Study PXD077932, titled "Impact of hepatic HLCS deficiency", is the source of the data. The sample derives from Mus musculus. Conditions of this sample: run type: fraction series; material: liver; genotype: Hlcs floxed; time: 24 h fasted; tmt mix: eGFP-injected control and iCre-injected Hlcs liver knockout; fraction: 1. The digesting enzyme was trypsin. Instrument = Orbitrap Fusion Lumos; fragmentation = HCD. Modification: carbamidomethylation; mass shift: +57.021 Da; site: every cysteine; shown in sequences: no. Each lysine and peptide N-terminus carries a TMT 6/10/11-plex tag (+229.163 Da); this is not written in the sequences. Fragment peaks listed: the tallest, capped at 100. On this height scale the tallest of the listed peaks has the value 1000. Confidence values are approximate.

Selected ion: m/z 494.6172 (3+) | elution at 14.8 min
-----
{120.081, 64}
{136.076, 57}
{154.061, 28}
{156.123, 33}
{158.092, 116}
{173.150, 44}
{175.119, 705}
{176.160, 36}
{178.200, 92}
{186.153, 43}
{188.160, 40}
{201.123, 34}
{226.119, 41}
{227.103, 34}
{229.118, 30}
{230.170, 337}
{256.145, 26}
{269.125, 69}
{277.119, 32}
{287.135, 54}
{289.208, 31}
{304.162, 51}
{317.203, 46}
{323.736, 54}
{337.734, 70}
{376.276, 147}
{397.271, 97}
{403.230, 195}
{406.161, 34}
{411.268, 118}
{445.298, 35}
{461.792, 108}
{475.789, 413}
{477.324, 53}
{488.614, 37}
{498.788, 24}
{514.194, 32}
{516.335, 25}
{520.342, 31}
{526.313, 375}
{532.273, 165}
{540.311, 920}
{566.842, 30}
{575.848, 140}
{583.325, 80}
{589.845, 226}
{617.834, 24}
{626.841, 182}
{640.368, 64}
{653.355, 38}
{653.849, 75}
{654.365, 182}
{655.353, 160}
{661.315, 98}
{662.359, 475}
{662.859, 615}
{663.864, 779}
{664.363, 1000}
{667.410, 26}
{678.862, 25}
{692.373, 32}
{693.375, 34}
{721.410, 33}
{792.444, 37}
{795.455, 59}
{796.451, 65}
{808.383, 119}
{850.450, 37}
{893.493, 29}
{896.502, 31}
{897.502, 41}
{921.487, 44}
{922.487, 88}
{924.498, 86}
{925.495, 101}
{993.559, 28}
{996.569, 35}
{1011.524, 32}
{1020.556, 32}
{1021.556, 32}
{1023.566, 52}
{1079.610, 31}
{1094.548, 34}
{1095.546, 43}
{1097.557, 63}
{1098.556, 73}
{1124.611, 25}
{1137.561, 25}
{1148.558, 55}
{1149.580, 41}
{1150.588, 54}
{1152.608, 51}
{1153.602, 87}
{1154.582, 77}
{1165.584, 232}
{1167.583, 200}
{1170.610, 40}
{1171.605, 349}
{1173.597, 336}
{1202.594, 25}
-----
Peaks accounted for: 175.119: y1+ +R, 304.162: y2+ +E, 403.230: y3+ +V, 532.273: y4+ +E, 661.315: y5+ +E, 808.383: y6+ +F, 583.325: y7++ +K, 317.203: b1+ +S, 337.734: b2++ +K, 411.268: b3++ +F, 475.789: b4++ +E, 1079.610: b5+ +E, 540.311: b5++, 589.845: b6++ +V, 654.365: b7++ +E, 158.092: y1-NH3+, 287.135: y2-NH3+, 289.208: a1+, 488.614: p-H2O+++, 406.161: FEE internal, 120.081: immonium F, 230.170: intact tag
Candidates:
- SKFEEVER (0.99)
PTMs: only the fixed ones | Molecular formula: C60[13C]8H110N14[15N]2O20 | Monoisotopic mass: 1480.8291 Da | Backbone bonds with an ion: 7 of 7 | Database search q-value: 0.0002 | Taxon: Mus musculus | Precursor neutral mass: 1480.830 Da